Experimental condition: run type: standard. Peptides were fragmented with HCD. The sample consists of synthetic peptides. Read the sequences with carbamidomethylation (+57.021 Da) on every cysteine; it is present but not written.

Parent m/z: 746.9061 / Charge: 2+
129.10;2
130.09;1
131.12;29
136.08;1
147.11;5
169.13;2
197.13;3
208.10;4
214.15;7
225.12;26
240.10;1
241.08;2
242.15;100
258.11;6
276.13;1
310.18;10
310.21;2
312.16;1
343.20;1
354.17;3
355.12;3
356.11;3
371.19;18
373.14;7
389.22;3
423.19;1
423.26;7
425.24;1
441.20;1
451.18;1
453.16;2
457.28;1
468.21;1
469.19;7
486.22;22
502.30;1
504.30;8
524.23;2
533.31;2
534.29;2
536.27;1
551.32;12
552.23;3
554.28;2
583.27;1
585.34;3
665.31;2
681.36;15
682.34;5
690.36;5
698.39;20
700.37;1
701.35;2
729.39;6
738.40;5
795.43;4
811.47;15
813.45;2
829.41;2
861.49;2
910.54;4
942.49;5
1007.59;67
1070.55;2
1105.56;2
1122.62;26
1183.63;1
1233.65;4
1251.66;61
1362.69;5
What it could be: {"LQEDPVLFQLYK": "very strong"}
Modifications: none
Elemental formula: C71H109N15O20
Calculated monoisotopic mass: 1491.7973 Da
Intensity explained: 88%
Bonds covered: 11 of 11
Measured neutral mass: 1491.798 Da
Residues the ladder does not order: none
Annotated peaks:
m/z 242.15: b2+
m/z 1007.59: y8+
m/z 1251.66: y10+
m/z 1122.62: y9+
m/z 225.12: b2-NH3+
m/z 486.22: b4+
m/z 698.39: y5+
m/z 371.19: b3+
m/z 681.36: y5-NH3+
m/z 811.47: y6+
m/z 551.32: y4+
m/z 310.18: y2+
m/z 504.30: y8++
m/z 373.14: QED internal
m/z 469.19: b4-NH3+
m/z 214.15: a2+
m/z 423.26: y3+
m/z 258.11: QE internal
m/z 738.40: p-NH3++
m/z 147.11: y1+
m/z 942.49: b8+
m/z 682.34: b6+
m/z 690.36: y11++
m/z 1362.69: y11-NH3+
m/z 1233.65: y10-H2O+
m/z 910.54: y7+
m/z 795.43: b7+
m/z 354.17: b3-NH3+
m/z 585.34: PVLFQ internal
m/z 355.12: QED-H2O internal
m/z 389.22: LFQ internal
m/z 197.13: PV internal
m/z 665.31: b6-NH3+
m/z 534.29: y4-NH3+
m/z 310.21: PVL internal
m/z 169.13: PV-CO internal
m/z 129.10: y1-H2O+
m/z 1070.55: b9+
m/z 533.31: y4-H2O+
m/z 441.20: EDPV internal
m/z 130.09: y1-NH3+
m/z 468.21: b4-H2O+
m/z 425.24: DPVL internal
m/z 136.08: immonium Y
m/z 276.13: FQ internal
m/z 583.27: b5+
m/z 312.16: DPV internal
m/z 1183.63: b10+
m/z 240.10: QE-H2O internal
m/z 457.28: PVLF internal
m/z 502.30: LFQL internal
m/z 343.20: a3+